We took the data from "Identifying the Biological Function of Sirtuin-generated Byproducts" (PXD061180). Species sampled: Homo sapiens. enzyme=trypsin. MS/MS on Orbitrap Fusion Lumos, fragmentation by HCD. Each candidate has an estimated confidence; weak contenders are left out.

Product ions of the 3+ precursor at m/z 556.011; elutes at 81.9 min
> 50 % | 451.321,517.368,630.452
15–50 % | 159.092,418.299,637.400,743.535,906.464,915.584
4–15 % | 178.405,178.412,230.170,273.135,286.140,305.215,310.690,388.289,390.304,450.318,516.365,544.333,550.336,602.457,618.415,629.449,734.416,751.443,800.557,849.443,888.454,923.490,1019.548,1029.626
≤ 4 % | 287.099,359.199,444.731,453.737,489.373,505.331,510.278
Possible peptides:
#1 [TMTpro]-IVILGDNWK[TMTpro] (confidence 0.99)
PTMs: a TMTpro tag on the N-terminus and a TMTpro tag on K9 | Formula: C66[13C]14H130N14[15N]4O19 | Monoisotopic mass: 1665.0111 Da | Cleavages seen: 8 of 8 | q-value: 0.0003 | Protein match: SEC14-like protein 4 (SEC14L4, Q9UDX3)
Ions assigned: immonium W 159.092, internal LGD 286.140, internal GDN 287.099, whole tag 305.215, y2-NH3 2+ 310.690, a1 390.304, b1 418.299, y1 451.321, y5-NH3 2+ 453.737, a2 489.373, y6-NH3 2+ 510.278, b2 517.368, p-NH3 3+ 550.336, a3 602.457, b3 630.452, y2 637.400, y3-NH3 734.416, b4 743.535, y3 751.443, b5 800.557, y4-NH3 849.443, y5-NH3 906.464, b6 915.584, y5 923.490, y6-NH3 1019.548, b7 1029.626